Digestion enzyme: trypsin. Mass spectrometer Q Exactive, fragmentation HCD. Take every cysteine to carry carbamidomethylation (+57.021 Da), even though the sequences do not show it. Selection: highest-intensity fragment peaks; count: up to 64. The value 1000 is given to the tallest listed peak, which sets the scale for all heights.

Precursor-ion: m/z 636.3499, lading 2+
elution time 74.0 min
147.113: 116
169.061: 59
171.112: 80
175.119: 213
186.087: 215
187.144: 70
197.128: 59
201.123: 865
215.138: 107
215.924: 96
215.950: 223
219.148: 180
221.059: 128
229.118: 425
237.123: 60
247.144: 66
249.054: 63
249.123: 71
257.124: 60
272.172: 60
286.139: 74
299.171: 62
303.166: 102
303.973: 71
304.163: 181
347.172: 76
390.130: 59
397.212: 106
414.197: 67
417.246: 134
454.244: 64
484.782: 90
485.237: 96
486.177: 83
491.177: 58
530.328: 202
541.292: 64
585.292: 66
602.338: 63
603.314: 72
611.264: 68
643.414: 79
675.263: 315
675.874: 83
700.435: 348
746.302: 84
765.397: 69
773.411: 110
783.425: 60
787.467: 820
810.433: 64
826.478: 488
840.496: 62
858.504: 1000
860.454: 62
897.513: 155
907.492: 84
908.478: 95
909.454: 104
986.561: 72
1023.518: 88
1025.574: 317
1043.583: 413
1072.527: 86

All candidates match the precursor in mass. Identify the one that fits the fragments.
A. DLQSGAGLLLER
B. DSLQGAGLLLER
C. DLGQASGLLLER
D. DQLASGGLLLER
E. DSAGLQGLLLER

Chosen: C (DLGQASGLLLER). Matched fragment ions of the b and y series: 8 for A, 6 for B, 14 for C, 6 for D and 6 for E.

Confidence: 99%
Peaks accounted for:
m/z 171.112: internal LG
m/z 175.119: y(1)
m/z 186.087: internal GQ
m/z 201.123: a(2)
m/z 229.118: b(2)
m/z 257.124: internal GQA
m/z 286.139: b(3)
m/z 299.171: internal LGQ
m/z 304.163: y(2)
m/z 414.197: b(4)
m/z 417.246: y(3)
m/z 484.782: y(9)-18^2
m/z 485.237: b(5)
m/z 530.328: y(4)
m/z 643.414: y(5)
m/z 700.435: y(6)
m/z 787.467: y(7)
m/z 840.496: y(8)-18
m/z 858.504: y(8)
m/z 986.561: y(9)
m/z 1025.574: y(10)-18
m/z 1043.583: y(10)